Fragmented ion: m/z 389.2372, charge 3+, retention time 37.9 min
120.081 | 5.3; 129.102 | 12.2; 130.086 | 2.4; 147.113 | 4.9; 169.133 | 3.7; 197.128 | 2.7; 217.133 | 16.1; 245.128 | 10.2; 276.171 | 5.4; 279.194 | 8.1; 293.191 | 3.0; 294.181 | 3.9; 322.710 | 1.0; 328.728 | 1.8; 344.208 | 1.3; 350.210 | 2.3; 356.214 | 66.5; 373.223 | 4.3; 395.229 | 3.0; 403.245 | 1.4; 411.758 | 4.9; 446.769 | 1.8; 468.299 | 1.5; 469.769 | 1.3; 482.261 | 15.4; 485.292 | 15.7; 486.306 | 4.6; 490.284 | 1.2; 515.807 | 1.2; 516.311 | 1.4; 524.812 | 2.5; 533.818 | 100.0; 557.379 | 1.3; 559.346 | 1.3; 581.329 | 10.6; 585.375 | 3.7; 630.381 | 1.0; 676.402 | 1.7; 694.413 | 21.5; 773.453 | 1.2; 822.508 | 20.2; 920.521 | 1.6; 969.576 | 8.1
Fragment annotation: {"y1 +K": 147.113, "y2 +F": 294.181, "y3 +T": 395.229, "y4 +S": 482.261, "y5 +V": 581.329, "y6 +L": 694.413, "y7 +K": 822.508, "y7^2+": 411.758, "y8 +F": 969.576, "y8^2+": 485.292, "y9^2+ +P": 533.818, "y9^3+": 356.214, "b2 +VP": 197.128, "b5 +FKL": 585.375, "b5^2+": 293.191, "y1-H2O": 129.102, "y1-NH3": 130.086, "y2-H2O": 276.171, "y6-H2O": 676.402, "y7-NH3^2+": 403.245, "y9-H2O^2+": 524.812, "a2": 169.133, "a5": 557.379, "PF-CO internal": 217.133, "PF internal": 245.128, "PFK internal": 373.223, "PFKL internal": 486.306, "immonium F": 120.081}
Best match: VPFKLVSTFK - high
Modifications: none
Calculated mass: 1164.6907 Da
Mass error: -0.8 ppm
Measured neutral mass: 1164.690 Da
Residues whose order the peaks leave open: none

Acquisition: Conditions of this sample: run type: standard. The peptide ions were fragmented by HCD. The peptides are synthetic standards.